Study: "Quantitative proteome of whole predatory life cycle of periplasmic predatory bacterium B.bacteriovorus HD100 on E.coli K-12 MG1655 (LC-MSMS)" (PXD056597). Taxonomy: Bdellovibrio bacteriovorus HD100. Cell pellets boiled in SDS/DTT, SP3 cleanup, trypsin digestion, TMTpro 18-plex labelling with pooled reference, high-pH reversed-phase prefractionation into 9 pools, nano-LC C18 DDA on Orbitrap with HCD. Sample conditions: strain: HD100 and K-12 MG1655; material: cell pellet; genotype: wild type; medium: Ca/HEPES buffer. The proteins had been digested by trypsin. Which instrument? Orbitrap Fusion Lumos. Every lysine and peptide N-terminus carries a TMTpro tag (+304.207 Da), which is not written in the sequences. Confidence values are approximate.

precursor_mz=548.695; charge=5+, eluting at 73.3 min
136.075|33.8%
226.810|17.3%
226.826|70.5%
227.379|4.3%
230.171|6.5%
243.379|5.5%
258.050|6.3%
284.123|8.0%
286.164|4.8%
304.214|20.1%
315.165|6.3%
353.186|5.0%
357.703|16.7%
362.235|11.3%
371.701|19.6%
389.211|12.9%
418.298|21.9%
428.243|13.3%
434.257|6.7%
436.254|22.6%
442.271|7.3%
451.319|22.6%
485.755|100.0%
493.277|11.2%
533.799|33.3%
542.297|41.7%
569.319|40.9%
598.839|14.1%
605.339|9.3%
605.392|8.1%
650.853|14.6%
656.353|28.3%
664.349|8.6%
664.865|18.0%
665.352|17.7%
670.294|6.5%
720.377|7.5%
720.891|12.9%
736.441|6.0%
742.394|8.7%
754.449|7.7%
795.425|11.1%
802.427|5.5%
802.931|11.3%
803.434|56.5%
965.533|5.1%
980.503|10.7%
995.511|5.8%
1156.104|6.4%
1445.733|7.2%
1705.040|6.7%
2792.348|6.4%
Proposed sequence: HYHLDLLDQYAGTWDKR, very high
Molecular formula: C113[13C]14H189N29[15N]4O34; Calculated mass: 2738.4426 Da; Matched intensity: 45%; Bonds covered: 12 of 16; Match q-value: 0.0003; From protein: DNA repair protein RecN (recN, Q6MII4); Position in protein: 151-167; Species: Bdellovibrio bacteriovorus; Neutral mass: 2738.439 Da; Residues the ladder does not order: G12-D15, K16-R17
Peak annotations: 136.075 immonium Y, 304.214 y(2)²⁺, 371.701 b(3)²⁺, 428.243 b(4)²⁺, 442.271 b(1), 485.755 b(5)²⁺, 533.799 y(6)²⁺, 542.297 b(6)²⁺, 569.319 y(7)²⁺, 598.839 b(7)²⁺, 605.339 b(2), 650.853 y(8)²⁺, 656.353 b(8)²⁺, 720.377 b(9)²⁺, 742.394 b(3)